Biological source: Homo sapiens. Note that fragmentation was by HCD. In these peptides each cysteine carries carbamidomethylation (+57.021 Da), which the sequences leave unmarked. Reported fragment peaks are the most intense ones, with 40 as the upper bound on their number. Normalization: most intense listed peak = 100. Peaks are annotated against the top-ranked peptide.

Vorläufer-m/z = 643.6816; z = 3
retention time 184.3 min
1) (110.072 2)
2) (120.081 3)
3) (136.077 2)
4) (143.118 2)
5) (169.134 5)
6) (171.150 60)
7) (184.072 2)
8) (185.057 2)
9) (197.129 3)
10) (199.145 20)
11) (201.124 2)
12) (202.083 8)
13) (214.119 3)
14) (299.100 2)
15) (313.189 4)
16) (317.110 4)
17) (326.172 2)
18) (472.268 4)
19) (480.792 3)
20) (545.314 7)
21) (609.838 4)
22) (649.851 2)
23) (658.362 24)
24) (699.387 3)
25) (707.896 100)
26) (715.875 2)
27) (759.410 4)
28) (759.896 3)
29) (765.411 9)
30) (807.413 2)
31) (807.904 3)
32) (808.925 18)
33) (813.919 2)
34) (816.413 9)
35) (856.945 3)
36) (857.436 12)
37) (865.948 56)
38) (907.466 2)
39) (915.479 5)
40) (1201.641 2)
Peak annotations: 480.79 (y8++) | 545.31 (y9++ +E) | 609.84 (y10++ +E) | 707.90 (y12++ +PV) | 765.41 (y13++ +D) | 808.93 (y14++ +S) | 865.95 (y15++ +N) | 915.48 (y16++ +V) | 199.15 (b2 +VV) | 313.19 (b3 +N) | 1201.64 (y10-NH3) | 699.39 (y12-NH3++) | 856.95 (y15-H2O++) | 857.44 (y15-NH3++) | 171.15 (a2) | 169.13 (PV-CO internal) | 184.07 (NS-H2O internal) | 197.13 (PV internal) | 202.08 (NS internal) | 214.12 (VN internal) | 299.10 (NSD-H2O internal) | 317.11 (NSD internal) | 326.17 (PVE internal) | 120.08 (immonium F)
Hits:
  VVNSDPVEEAIRFAQRV (prob. 99%)
PTMs: none
Chemical formula: C84H137N25O27
Calculated monoisotopic mass: 1928.0116 Da
Precursor error: +5.9 ppm
Explained intensity: 84%
Protein match: Peroxisomal bifunctional enzyme (EHHADH, Q08426)
Taxon: Homo sapiens
Measured neutral mass: 1928.023 Da